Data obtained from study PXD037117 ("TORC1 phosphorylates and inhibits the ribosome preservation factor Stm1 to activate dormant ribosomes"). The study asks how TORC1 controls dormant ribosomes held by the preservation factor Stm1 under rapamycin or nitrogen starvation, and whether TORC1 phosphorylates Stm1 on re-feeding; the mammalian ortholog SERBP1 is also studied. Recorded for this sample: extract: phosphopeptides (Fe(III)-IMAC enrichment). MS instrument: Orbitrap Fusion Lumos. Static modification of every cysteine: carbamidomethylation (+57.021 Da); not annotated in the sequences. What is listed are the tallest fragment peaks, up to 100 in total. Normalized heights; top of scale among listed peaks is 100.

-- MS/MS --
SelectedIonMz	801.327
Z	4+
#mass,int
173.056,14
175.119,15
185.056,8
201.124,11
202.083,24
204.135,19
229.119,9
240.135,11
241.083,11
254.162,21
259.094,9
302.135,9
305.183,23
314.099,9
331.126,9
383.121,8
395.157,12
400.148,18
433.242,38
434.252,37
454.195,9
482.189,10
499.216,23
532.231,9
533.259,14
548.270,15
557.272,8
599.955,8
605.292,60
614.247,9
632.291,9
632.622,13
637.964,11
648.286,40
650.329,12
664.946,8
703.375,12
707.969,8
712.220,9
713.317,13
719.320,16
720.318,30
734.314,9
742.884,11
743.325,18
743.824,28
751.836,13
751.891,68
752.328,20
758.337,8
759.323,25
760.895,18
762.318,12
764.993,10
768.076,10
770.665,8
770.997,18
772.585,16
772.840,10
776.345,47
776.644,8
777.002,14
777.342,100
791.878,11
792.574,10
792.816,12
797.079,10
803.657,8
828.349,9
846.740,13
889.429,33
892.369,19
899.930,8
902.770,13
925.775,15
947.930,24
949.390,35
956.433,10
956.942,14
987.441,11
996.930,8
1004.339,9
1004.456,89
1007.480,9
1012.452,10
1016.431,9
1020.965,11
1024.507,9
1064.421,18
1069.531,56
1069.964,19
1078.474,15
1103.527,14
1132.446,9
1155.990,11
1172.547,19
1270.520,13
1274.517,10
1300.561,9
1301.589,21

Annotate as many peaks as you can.
y2 +GK = 204.135, y3 +T = 305.183, y5 +GA = 433.242, y6 +D = 548.270, y7 +G = 605.292, y8 +D = 720.318, y9 +G = 777.342, y10 +D = 892.369, y11 +G = 949.390, y12 +D = 1064.421, b15++ = 947.930, b15+++ = 632.291, b17++ +DE = 1069.964, b19++ +DG = 1155.990, b19+++ = 770.997, b21+++ +DG = 828.349, y9-H2O = 759.323, b9-H3PO4 = 1024.507, b16-H3PO4++ = 956.433, b16-NH3++ = 996.930, b17-H3PO4++ = 1020.965, b18-H3PO4++ = 1078.474, precursor-NH3++++ = 797.079, b15+++ 13C = 632.622, b16-H3PO4++ 13C = 956.942

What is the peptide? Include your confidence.
QLERS[Phospho]ALEDKERDEDDEDGDGDGDGATGK
Probability: 0.99

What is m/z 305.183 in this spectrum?
For m/z 305.183, the assignment is y3: the last 3 residues (TGK), charge 1+.

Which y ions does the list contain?
y2, y3, y5, y6, y7, y8, y9, y10, y11 and y12.